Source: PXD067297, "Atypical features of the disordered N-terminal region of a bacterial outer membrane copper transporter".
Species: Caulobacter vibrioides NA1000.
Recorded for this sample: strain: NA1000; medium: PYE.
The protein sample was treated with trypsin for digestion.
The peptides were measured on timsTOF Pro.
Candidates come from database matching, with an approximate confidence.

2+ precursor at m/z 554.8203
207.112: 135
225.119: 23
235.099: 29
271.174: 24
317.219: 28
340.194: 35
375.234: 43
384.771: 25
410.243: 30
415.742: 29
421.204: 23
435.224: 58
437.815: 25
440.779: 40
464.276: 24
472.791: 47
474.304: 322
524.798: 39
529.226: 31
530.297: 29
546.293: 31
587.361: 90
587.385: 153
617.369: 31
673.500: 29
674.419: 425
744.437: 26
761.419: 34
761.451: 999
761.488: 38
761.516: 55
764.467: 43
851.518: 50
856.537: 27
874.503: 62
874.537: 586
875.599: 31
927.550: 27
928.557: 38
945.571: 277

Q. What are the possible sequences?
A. YALSSIVSIR
Chance of being right: 0.99

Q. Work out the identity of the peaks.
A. y7 761.45, y8 874.54, y6 674.42, y4 474.30, y9 945.57, y5 587.39, a2 207.11, b4 435.22, y3 375.23, y2-NH3 271.17

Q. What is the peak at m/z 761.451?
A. What appears at m/z 761.451 is y7, namely the last 7 residues (SSIVSIR), charge 1+.

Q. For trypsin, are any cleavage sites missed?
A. None were missed.